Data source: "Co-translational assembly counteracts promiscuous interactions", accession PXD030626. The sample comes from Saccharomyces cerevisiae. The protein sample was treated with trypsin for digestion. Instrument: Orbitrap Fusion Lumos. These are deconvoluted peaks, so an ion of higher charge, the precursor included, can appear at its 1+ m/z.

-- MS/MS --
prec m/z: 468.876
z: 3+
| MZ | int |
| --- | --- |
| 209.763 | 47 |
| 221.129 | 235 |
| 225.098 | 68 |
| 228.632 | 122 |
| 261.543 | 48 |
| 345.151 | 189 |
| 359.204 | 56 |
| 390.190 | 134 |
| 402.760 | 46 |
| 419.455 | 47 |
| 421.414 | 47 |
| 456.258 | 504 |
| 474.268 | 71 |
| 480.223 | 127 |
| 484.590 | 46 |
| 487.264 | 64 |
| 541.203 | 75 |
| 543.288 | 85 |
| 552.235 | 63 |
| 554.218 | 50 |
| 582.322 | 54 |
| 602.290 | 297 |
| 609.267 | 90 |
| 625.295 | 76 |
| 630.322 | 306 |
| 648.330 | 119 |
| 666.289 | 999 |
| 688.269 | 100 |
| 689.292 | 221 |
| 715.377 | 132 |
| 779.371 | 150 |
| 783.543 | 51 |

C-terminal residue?
R = arginine.

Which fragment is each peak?
y4 456.258
y6 630.322
y4++ 228.632
b6 688.269
y5 543.288
b5 541.203
y3 359.204

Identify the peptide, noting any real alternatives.
SDHSNFSSSPSPR (confidence 0.99)

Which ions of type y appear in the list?
y3, y4, y5 and y6.

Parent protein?
Tyrosine-protein phosphatase 3 (PTP3, P40048), residues 287 to 299.